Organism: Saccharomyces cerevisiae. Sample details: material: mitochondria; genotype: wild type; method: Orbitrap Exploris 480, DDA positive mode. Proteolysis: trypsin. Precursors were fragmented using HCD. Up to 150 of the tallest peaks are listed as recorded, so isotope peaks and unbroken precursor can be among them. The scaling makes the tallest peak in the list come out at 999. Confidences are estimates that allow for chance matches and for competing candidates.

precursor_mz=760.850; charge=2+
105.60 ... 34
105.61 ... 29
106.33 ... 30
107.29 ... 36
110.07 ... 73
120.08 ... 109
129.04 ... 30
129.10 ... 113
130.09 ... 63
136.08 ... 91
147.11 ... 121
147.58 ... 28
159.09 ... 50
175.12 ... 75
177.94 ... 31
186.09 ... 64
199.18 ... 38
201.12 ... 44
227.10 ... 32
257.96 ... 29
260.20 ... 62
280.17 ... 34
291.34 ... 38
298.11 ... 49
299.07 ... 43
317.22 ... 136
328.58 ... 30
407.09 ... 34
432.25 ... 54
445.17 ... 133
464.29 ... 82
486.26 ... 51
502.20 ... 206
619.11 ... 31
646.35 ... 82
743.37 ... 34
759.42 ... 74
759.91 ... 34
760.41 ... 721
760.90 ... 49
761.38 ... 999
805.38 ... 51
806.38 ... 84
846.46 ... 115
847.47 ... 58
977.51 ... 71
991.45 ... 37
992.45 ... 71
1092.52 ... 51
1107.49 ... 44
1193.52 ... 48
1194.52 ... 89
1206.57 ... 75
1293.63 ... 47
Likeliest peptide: ANENDMSIDVN[Deamidated]GIK 99%
PTMs: deamidation on N11
Calculated mass: 1519.6824 Da
Explained intensity: 23%
Cleavages seen: 10 of 13
Protein: Iron-sulfur cluster biogenesis chaperone, mitochondrial (SSQ1, Q05931)
Species: Saccharomyces cerevisiae
Fragment assignments: y1-H2O (129.10); y1-NH3 (130.09); y1 (147.11); b2 (186.09); y2 (260.20); b3-NH3 (298.11); y3 (317.22); y4 (432.25); y6 (646.35); y8 (846.46); y8 M+1 (847.47); y9 (977.51); y10 (1092.52); y11 (1206.57)